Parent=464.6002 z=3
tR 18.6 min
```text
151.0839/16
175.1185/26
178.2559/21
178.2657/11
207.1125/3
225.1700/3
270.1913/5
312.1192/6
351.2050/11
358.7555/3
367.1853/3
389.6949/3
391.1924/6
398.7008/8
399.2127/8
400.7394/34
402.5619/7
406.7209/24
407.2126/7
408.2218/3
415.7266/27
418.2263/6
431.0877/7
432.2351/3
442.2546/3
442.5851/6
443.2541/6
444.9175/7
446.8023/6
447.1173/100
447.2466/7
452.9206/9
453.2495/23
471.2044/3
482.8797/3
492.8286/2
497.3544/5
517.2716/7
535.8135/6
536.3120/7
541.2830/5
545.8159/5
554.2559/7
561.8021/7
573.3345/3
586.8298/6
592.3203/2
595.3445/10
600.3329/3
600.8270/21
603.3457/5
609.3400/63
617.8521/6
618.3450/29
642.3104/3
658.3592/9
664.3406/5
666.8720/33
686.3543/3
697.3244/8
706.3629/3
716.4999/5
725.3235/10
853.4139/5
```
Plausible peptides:
  RLLRKGNYSER - 99%
Modifications: none | Cleavages seen: 7 of 10 | Measured neutral mass: 1390.779 Da | Stretches of unproven order: L3-R4, G6-N7, S9-E10
Annotation: y1 at 175.1185, y3 at 391.1924, y4 at 554.2559, y6 at 725.3235, y7 at 853.4139, y9^2 at 561.8021, y10^2 at 618.3450, b2 at 270.1913, b10^2 at 609.3400, b9-18^2 at 535.8135, b10-18^2 at 600.3329, b10-17^2 at 600.8270, b9-18^2 iso1 at 536.3120

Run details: The sample comes from Homo sapiens. Sample conditions: material: brain tumor tissue; clinical group: medulloblastoma; extract: HLA class I immunoprecipitation (W6/32). Keep in mind that nobody digested this sample with a protease before measuring it. Which instrument and fragmentation? Orbitrap Fusion Lumos and CID.